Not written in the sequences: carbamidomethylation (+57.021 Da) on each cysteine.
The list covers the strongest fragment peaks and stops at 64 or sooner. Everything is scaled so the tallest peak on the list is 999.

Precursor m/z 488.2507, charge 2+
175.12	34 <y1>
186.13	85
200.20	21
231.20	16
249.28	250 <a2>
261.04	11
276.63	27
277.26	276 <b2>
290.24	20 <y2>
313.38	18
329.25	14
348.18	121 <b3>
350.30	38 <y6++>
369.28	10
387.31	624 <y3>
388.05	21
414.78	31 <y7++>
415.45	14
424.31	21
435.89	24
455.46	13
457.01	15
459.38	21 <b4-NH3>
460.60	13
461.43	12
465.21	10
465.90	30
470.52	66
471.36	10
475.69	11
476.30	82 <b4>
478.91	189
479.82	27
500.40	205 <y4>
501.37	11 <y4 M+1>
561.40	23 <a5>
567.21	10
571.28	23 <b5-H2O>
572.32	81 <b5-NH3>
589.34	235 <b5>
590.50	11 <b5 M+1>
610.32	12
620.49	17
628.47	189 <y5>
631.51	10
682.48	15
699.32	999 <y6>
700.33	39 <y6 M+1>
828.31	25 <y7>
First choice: FEAQIPDR
Match confidence: 99%
Elemental formula: C43H66N12O14 | Theoretical neutral mass: 974.4821 Da | Precursor error: +4.8 ppm | Explained intensity: 82% | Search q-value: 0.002 | Neutral mass: 974.487 Da | Order not fixed by the main ion series: none

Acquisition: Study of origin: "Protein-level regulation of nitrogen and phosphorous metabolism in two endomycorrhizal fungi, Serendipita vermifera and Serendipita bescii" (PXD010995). Source organism: Serendipita vermifera MAFF 305830. Recorded for this sample: method: 2D LC-MS/MS, LTQ Orbitrap. Proteins were proteolysed with trypsin. The fragment scans are low resolution (about ±0.5 m/z).